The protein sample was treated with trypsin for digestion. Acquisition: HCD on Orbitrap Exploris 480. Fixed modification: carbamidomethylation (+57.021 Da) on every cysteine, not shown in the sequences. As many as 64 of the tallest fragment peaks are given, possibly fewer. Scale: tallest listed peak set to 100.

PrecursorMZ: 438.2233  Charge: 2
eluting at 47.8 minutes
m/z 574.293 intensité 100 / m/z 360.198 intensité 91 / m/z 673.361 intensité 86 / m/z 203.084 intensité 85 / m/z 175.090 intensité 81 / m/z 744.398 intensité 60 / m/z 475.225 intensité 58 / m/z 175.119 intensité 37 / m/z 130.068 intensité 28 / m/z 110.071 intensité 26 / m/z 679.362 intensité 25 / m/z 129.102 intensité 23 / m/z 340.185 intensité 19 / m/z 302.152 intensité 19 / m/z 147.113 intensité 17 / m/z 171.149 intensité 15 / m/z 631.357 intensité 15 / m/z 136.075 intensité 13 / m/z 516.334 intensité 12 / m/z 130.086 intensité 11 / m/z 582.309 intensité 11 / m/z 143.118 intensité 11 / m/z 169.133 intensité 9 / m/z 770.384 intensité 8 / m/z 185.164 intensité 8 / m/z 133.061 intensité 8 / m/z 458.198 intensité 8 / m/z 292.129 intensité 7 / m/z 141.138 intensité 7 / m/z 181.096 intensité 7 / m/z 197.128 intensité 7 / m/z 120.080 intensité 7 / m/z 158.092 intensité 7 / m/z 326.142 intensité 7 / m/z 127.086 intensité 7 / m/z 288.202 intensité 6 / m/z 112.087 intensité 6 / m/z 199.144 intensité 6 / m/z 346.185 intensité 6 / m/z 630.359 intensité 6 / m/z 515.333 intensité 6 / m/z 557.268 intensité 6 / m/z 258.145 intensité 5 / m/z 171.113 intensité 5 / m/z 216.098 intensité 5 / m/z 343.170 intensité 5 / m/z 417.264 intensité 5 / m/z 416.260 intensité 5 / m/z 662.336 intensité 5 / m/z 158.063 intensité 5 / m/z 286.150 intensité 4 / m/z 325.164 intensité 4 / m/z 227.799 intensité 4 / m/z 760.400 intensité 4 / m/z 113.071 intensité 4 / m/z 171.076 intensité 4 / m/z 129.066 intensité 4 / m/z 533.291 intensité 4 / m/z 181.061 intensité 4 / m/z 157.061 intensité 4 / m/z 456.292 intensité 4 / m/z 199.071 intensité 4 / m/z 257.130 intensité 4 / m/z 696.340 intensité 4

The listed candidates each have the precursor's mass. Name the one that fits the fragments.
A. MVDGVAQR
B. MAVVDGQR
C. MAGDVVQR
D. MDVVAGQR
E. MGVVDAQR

Candidate B: MAVVDGQR. A count of matched b and y ions gives 2 for A, 8 for B, 4 for C, 3 for D and 2 for E.

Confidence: 99%
Identified fragments:
imm R-NH3	112.087
int AV-CO	143.118
y1-NH3	158.092
int AV	171.113
int VV-CO	171.149
a2	175.090
y1	175.119
int VV	199.144
b2	203.084
y2-NH3	286.150
b3	302.152
y3-NH3	343.170
y3	360.198
y4-NH3	458.198
y4	475.225
y5-NH3	557.268
y5	574.293
y6	673.361
y7	744.398